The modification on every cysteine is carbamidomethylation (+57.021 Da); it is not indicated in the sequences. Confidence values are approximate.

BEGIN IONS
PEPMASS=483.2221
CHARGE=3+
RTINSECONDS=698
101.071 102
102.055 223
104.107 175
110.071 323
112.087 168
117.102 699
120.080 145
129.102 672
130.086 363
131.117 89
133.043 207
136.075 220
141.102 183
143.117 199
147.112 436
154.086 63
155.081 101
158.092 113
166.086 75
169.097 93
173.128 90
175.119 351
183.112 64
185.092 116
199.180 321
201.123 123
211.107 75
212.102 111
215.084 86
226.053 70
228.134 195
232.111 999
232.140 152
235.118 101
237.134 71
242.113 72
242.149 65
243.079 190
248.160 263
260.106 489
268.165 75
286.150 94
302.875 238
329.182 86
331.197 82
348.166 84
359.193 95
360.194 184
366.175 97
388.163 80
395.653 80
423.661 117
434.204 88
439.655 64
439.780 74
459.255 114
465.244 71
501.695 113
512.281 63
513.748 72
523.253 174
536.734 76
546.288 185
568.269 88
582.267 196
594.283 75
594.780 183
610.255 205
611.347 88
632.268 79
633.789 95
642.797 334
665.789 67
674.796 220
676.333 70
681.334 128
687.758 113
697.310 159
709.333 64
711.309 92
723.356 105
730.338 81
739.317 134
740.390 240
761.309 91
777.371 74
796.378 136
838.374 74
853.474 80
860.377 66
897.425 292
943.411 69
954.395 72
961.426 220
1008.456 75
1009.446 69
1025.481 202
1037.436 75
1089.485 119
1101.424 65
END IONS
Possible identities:
- VCVQTVESGAM[+15.9949]TK + a sodium ion in place of a proton (+21.982 Da) (site open): 90%
Protein: Isocitrate dehydrogenase [NADP], mitochondrial (Idh2, P54071) | Residues: 401-413 | Neutral mass: 1446.644 Da
Explained peaks: 147.112 [y1]; 248.160 [y2]; 523.253 [y5]; 761.309 [y7]; 860.377 [y8]; 961.426 [y9]; 1089.485 [y10]; 594.780 [y11^2]; 674.796 [y12^2]; 260.106 [b2]; 838.374 [b7]; 129.102 [y1-H2O]; 130.086 [y1-NH3]; 331.197 [y3-CH4SO]; 459.255 [y5-CH4SO]; 546.288 [y6-CH4SO]; 697.310 [y7-CH4SO]; 796.378 [y8-CH4SO]; 897.425 [y9-CH4SO]; 943.411 [y9-H2O]; 1025.481 [y10-CH4SO]; 536.734 [y10-NH3^2]; 642.797 [y12-CH4SO^2]; 665.789 [y12-H2O^2]; 232.111 [a2]; 329.182 [VQT internal]; 388.163 [CVQ internal]; 101.071 [immonium Q]; 133.043 [immonium C(cam)]

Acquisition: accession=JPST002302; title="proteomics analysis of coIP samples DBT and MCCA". The sample is from Mus musculus. The digest was prepared with trypsin. Fragment spectra were generated by HCD and measured on Q Exactive.